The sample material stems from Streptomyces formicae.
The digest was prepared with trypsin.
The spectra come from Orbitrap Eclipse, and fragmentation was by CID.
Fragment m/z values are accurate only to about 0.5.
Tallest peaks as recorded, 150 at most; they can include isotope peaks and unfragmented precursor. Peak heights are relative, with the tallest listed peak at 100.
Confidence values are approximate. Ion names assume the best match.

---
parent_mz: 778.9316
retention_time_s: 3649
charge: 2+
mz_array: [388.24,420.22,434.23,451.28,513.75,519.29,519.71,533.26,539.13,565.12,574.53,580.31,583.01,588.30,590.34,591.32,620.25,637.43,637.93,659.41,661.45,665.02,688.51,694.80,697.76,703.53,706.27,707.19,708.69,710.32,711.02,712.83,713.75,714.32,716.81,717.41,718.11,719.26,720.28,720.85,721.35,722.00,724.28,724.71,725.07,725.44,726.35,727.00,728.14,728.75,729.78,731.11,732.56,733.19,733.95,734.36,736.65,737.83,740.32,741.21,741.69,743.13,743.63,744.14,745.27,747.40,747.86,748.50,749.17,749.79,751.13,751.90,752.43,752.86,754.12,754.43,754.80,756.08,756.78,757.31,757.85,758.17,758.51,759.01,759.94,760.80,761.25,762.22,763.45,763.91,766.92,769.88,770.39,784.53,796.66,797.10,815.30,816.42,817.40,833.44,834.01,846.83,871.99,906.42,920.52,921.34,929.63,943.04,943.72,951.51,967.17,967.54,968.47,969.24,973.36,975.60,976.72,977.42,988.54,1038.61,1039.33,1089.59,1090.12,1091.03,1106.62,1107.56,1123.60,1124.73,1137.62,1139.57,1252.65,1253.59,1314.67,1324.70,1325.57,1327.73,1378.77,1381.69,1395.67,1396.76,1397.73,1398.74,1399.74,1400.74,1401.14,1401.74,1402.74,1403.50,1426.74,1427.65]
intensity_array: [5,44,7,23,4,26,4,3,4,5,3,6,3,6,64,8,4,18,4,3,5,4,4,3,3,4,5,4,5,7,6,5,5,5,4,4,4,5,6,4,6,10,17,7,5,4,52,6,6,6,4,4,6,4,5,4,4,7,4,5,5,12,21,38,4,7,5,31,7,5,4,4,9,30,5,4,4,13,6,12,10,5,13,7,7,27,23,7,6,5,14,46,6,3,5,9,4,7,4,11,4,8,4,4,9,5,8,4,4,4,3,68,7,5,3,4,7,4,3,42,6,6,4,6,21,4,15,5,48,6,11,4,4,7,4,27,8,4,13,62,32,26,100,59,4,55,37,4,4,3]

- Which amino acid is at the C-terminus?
  Lysine, symbol K.

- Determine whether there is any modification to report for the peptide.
  Yes, a TMTpro tag on the N-terminus and a TMTpro tag on K9.

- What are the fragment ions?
  b1: 420.22
y1: 451.28
b2: 519.29
y2: 580.31
b3: 590.34
b3 isotope: 591.32
y3: 637.43
y4: 724.28
b4-H2O: 758.51
precursor-H2O^2+: 769.88
b5: 833.44
b6: 920.52
b6 isotope: 921.34
y6: 967.54
y6 isotope: 968.47
b7: 977.42
y7: 1038.61
b8: 1106.62
b8 isotope: 1107.56
y8: 1137.62

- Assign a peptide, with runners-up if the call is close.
  [TMTpro]-DVAWGSGEK[TMTpro]
Posterior probability: 99%

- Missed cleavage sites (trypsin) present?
  No, none.